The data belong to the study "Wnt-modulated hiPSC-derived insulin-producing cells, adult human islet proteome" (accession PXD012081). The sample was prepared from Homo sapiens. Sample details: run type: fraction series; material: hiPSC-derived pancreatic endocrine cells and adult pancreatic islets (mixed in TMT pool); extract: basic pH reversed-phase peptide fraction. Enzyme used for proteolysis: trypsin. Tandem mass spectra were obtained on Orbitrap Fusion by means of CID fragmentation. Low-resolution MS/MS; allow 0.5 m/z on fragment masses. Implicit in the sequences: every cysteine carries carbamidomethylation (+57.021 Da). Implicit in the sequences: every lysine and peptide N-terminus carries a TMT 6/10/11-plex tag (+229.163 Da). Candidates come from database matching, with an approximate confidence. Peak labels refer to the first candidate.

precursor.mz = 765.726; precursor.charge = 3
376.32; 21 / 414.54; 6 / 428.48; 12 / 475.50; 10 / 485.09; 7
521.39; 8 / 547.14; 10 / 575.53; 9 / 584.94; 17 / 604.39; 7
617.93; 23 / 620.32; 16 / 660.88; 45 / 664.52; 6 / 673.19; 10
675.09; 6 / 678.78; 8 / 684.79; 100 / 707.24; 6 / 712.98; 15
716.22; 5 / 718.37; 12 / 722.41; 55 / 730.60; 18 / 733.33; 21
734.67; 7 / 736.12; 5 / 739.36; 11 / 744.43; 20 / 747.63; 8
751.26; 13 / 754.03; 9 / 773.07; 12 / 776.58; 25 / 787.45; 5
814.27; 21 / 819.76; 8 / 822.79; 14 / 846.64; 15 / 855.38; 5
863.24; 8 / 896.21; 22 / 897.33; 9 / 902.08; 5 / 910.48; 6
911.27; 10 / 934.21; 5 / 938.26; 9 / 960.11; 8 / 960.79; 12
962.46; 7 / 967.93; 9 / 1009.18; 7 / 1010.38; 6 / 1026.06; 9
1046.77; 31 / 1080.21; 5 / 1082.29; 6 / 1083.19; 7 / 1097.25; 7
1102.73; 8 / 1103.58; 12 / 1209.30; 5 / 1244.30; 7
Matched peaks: y1 = 376.32; b12++ = 846.64; y4 = 751.26; b11++ = 773.07; b14++ = 960.79; a2 = 428.48; y10++ = 739.36; y2 = 475.50; b13++ = 911.27; a3 = 575.53; y3 = 604.39; b9-H2O++ = 664.52; b13-H2O++ = 902.08
Peptide: LLM[Oxidation]SEDYFTQAM[Oxidation]EVK (99%)
Modified residues: oxidation on M3 and oxidation on M12
Formula: C96[13C]8H165N19[15N]2O32S2
Calculated mass: 2294.1580 Da
Matched intensity: 17%
Bonds covered: 5 of 14
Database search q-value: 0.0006
From protein: Leucine-rich PPR motif-containing protein, mitochondrial (LRPPRC, P42704)
Measured neutral mass: 2294.156 Da